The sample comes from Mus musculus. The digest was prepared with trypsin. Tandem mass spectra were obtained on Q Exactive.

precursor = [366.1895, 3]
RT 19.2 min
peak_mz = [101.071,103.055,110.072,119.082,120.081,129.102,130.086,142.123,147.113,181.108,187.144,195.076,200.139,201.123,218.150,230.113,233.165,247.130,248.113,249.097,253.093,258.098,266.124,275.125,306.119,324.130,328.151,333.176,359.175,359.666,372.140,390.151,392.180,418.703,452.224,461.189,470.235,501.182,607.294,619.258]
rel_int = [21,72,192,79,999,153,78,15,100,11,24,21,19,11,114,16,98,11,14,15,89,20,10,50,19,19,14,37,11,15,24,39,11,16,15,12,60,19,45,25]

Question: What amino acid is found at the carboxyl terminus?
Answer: The residue is lysine (K).

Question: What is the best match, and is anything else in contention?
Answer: FLTQHHDAK
Confidence in the match: 0.99

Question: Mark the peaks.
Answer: 147.113 y1+, 218.150 y2+, 333.176 y3+, 470.235 y4+, 607.294 y5+, 418.703 y7++, 129.102 y1-H2O+, 130.086 y1-NH3+, 200.139 y2-H2O+, 201.123 y2-NH3+, 452.224 y4-H2O+, 359.175 y6-H2O++, 359.666 y6-NH3++, 233.165 a2+, 230.113 int(TQ), 247.130 int(HH-CO), 253.093 int(HD), 266.124 int(QH), 275.125 int(HH), 324.130 int(HDA), 390.151 int(HHD), 461.189 int(HHDA), 101.071 imm Q, 110.072 imm H, 120.081 imm F

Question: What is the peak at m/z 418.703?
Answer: That's y7++ at m/z 418.703, in other words the last 7 residues (TQHHDAK), charge 2+.

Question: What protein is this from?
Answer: Angiogenin (Ang, P21570), residues 33 to 41.

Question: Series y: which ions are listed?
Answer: y1, y2, y3, y4, y5 and y7.